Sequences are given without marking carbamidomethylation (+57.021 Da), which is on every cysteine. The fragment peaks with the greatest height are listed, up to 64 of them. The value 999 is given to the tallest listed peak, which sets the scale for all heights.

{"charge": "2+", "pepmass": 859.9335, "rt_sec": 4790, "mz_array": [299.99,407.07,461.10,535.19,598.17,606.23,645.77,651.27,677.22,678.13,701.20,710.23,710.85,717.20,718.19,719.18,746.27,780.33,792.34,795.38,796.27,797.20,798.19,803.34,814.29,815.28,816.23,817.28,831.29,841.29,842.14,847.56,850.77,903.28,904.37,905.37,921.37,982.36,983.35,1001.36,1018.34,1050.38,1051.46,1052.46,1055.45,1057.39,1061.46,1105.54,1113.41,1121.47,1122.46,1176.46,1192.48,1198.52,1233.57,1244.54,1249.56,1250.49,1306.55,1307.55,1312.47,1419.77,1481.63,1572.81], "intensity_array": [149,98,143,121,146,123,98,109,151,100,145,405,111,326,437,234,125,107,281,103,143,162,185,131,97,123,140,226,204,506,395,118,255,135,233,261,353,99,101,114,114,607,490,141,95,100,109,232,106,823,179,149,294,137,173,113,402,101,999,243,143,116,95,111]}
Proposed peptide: IWWGASSNATAVWAAK
Reliability: 0.95
Other candidates: none found
Precursor mass error: -3.0 ppm; Explained intensity: 19%; Bond coverage: 10 of 15; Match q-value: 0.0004; Order taken from the database: S7-N8, T10-V12, W13-A15
Explained peaks: 299.99 b2; 701.20 b6; 710.23 y14++; 746.27 y7; 803.34 y15++; 817.28 y8; 850.77 p-H2O++; 1018.34 y10; 1057.39 b10-NH3; 1105.54 y11; 1176.46 y12; 1233.57 y13; 1244.54 b12; 1419.77 y14; 1572.81 b15

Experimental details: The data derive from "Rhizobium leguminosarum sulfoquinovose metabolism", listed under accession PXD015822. Species of origin: Rhizobium cf. leguminosarum. Sample conditions: material: whole cell lysate; treatment: sulfoquinovose. Digested with trypsin. Spectra from LTQ Orbitrap Elite, fragmentation method CID. Fragment tolerance: 0.5 m/z.